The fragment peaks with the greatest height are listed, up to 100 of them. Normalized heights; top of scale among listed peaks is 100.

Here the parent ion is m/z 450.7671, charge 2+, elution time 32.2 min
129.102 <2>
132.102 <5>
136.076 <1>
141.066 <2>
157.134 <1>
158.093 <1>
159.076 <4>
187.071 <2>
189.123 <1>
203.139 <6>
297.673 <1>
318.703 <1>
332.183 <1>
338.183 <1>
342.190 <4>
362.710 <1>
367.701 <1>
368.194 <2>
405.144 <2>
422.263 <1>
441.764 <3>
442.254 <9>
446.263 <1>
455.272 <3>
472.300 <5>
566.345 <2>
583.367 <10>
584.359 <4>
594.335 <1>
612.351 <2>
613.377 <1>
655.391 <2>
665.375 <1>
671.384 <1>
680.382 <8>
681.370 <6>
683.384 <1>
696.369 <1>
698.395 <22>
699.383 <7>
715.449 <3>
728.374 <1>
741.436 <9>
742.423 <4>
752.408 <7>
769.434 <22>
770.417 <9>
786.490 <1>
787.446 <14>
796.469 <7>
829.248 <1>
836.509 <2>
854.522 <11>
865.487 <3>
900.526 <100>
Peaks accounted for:
132.102,y1
203.139,y2
446.263,y4
715.449,y6
786.490,y7
342.190,b3
455.272,b4
583.367,b5
698.395,b6
769.434,b7
566.345,b5-NH3
680.382,b6-H2O
681.370,b6-NH3
752.408,b7-NH3
158.093,a2
741.436,a7
441.764,prec-H2O^2
442.254,prec-NH3^2
900.526,prec
ID: NARLKDAL
Assignment confidence: 99%
Could also be: -
Modifications: none; Chemical formula: C38H69N13O12; Monoisotopic mass: 899.5189 Da; Share of listed intensity explained: 68%; Backbone bonds with an ion: 7 of 7; Protein: Dynactin subunit 1 (DCTN1, Q14203); Protein positions: 367-374; Species: Homo sapiens; Observed mass: 899.520 Da; Order taken from the database: none

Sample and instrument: The sample comes from Homo sapiens. Sample details: material: primary tumor tissue (colon); clinical group: colorectal adenocarcinoma; extract: HLA class I peptides (W6/32 immunoprecipitation). Data were acquired on peptides that had not been treated with a protease. The instrument used was Orbitrap Ascend.